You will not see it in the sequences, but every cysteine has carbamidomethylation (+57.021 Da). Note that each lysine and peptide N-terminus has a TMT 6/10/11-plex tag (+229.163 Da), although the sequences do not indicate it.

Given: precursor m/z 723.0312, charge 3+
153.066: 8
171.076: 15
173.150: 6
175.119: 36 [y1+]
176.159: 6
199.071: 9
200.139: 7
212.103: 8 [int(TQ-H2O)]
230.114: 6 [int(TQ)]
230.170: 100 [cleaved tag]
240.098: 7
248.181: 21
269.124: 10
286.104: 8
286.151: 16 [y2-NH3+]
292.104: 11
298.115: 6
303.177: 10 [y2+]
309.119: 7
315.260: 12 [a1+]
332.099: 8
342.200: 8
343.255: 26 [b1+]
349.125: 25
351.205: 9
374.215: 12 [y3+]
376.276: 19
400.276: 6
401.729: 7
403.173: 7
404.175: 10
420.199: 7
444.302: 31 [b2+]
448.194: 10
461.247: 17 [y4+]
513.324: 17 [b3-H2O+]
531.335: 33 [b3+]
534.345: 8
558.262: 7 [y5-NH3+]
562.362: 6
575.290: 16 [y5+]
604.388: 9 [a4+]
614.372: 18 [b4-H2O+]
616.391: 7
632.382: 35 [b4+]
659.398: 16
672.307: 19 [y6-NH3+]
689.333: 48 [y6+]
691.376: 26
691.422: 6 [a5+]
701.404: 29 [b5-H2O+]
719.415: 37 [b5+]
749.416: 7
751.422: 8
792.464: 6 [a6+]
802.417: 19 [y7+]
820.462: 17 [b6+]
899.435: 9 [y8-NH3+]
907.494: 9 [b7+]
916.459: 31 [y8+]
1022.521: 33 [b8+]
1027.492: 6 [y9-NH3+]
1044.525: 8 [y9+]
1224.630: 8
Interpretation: LTSTSTSDTQNINNSAQR (almost certain, 99%)
PTMs: only the fixed ones; Monoisotopic mass: 2166.0716 Da; Mass error: +0.1 ppm; Cleavages seen: 17 of 17; Taxon: Rattus norvegicus; Measured neutral mass: 2166.072 Da; Residues whose order the peaks leave open: none

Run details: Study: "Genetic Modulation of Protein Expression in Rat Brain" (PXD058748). The sample was sourced from Rattus norvegicus. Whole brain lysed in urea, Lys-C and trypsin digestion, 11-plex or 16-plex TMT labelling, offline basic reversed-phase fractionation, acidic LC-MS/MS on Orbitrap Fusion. Conditions of this sample: material: whole brain. Digested with trypsin. Spectra from Orbitrap Fusion, fragmentation method HCD.